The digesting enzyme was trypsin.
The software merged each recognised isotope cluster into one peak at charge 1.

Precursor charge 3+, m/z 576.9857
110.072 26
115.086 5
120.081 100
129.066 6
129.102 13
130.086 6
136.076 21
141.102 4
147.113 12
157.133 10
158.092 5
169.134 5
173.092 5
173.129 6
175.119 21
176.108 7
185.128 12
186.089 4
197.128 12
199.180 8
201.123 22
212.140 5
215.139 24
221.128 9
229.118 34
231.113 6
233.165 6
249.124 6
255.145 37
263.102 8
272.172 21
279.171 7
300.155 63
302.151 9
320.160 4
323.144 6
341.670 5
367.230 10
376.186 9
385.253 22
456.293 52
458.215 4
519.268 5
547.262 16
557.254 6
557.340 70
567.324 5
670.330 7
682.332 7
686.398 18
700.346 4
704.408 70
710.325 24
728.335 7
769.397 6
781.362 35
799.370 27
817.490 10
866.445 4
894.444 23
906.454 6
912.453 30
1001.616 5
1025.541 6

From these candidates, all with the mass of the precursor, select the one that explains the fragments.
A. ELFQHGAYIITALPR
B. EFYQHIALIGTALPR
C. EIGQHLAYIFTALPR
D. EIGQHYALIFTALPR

D.

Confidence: 0.99
Explained peaks: 110.072 [H immonium], 120.081 [F immonium], 136.076 [Y immonium], 157.133 [AL-28 internal], 158.092 [y1-17], 173.092 [TA internal], 175.119 [y1], 185.128 [AL internal], 186.089 [GQ internal], 215.139 [a2], 221.128 [FT-28 internal], 231.113 [FT-18 internal], 249.124 [FT internal], 255.145 [y2-17], 272.172 [y2], 279.171 [y5^2], 300.155 [b3], 302.151 [FTA-18 internal], 320.160 [FTA internal], 323.144 [GQH internal], 385.253 [y3], 456.293 [y4], 547.262 [b5-18], 557.340 [y5], 686.398 [y6-18], 704.408 [y6], 710.325 [b6-18], 728.335 [b6], 769.397 [b14-17^2], 781.362 [b7-18], 799.370 [b7], 817.490 [y7], 894.444 [b8-18], 912.453 [b8], 1001.616 [y9], 1025.541 [b9]